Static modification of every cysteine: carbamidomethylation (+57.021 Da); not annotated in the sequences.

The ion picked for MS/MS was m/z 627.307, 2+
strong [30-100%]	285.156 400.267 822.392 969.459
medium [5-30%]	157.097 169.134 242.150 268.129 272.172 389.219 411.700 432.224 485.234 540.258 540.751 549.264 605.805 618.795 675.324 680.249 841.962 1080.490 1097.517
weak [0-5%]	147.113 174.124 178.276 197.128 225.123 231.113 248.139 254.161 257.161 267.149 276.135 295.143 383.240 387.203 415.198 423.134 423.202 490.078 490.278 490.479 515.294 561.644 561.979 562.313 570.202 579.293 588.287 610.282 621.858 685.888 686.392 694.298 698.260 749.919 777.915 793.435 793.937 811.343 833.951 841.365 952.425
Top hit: [+43.0058]-LQFFCDPRK - likely
Observed mass: 1252.599 Da
Interpreted peaks:
147.113,y1
157.097,b1
248.139,int. QF-CO
254.161,int. PR
257.161,a2
267.149,int. FF-CO
268.129,b2-NH3
276.135,int. QF
285.156,b2
295.143,int. FF
383.240,y3-NH3
400.267,y3
411.700,y6++
415.198,b3-NH3
423.134,int. FCD
423.202,int. QFF
432.224,b3
485.234,y7++
515.294,y4
540.258,y8-H2O++
540.751,y8-NH3++
549.264,y8++
570.202,int. FFCD
579.293,b4
618.795,p-NH3++
675.324,y5
822.392,y6
969.459,y7
1080.490,y8-NH3
1097.517,y8

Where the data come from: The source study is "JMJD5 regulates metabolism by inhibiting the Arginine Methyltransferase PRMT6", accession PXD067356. Species listed for the study: Homo sapiens and Mus musculus. The sample: genotype: JMJD5 catalytically dead mutant. Digestion protease: trypsin. How were the spectra acquired? On Orbitrap Fusion Lumos, using HCD.